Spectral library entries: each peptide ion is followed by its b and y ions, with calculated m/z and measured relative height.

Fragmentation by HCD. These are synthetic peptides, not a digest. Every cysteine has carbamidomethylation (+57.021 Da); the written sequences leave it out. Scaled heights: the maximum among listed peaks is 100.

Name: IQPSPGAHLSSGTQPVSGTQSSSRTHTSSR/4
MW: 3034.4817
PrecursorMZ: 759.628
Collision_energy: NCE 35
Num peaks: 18
175.119 19 y1
242.150 49 b2
739.851 28 y14++
789.385 11 y15++
795.722 15 y23+++
837.911 65 y16++
838.408 67 y25+++
870.759 79 y26+++
932.120 10 y28+++
952.464 10 y18++
980.975 25 y19++
1024.491 30 y20++
1068.007 100 y21++
1124.549 65 y22++
1193.079 33 y23++
1257.108 10 y25++
1305.634 8 y26++
1461.706 9 y29++

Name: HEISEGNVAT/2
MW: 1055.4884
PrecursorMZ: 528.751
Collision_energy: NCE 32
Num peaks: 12
120.066 23 y1
191.103 14 y2
267.109 16 b2
380.193 11 b3
384.170 5 b7++
433.704 7 b8++
467.225 5 b4
596.267 13 b5
653.289 15 b6
767.332 100 b7
866.400 28 b8
937.437 7 b9

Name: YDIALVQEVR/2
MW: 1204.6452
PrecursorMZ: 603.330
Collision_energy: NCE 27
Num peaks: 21
175.119 8 y1
274.187 11 y2
279.098 53 b2
315.682 1 y5++
372.224 3 y6++
392.182 37 b3
403.230 10 y3
407.743 1 y7++
463.219 31 b4
464.285 8 y8++
531.289 51 y4
576.303 10 b5
630.357 83 y5
675.371 3 b6
743.441 82 y6
803.430 1 b7
814.478 100 y7
927.562 31 y8
932.472 1 b8
1031.541 1 b9
1042.589 14 y9

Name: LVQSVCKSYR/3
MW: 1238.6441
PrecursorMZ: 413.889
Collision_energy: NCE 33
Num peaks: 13
175.119 96 y1
213.160 32 b2
338.182 26 y2
357.174 47 y5++
406.708 18 y6++
425.214 55 y3
450.224 44 y7++
514.253 48 y8++
553.309 47 y4
563.787 27 y9++
713.340 100 y5
812.408 40 y6
899.440 53 y7

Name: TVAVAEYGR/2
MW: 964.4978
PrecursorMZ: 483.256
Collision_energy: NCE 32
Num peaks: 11
175.119 18 y1
201.123 36 b2
232.140 1 y2
272.160 20 b3
371.229 1 b4
395.204 11 y3
524.246 9 y4
595.283 41 y5
694.352 25 y6
765.389 100 y7
864.457 1 y8

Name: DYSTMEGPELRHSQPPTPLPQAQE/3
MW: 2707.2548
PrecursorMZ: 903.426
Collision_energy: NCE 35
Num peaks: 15
148.060 23 y1
276.119 37 y2
279.098 50 b2
347.156 19 y3
366.130 14 b3
467.177 8 b4
572.267 100 y5
782.404 9 y7
816.360 39 b14++
864.886 21 b15++
963.936 31 b17++
1056.029 13 y19++
1069.005 46 b19++
1077.557 23 y10
1631.712 9 b14

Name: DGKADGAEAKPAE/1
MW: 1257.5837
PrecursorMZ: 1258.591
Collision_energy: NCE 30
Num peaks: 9
316.150 7 y3
372.188 10 b4
487.215 22 b5
615.273 9 b7
744.316 27 b8
772.384 14 y8
815.353 44 b9
943.448 100 b10
1143.564 16 y12

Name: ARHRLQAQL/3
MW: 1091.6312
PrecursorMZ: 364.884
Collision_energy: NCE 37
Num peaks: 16
132.102 40 y1
183.106 1 b3++
228.146 15 b2
260.160 1 y2
261.156 60 b4++
317.698 45 b5++
331.198 1 y3
365.204 11 b3
381.728 100 b6++
417.246 19 b7++
481.276 7 b8++
521.306 2 b4
572.340 1 y5
634.390 6 b5
762.448 4 b6
833.485 2 b7

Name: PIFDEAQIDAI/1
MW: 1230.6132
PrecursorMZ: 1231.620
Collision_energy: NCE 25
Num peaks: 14
211.144 8 b2
358.213 10 b3
431.250 2 y4
473.239 37 b4
559.309 6 y5
602.282 35 b5
630.346 2 y6
673.319 49 b6
759.388 2 y7
801.378 100 b7
914.462 65 b8
1021.484 3 y9
1029.489 54 b9
1100.526 34 b10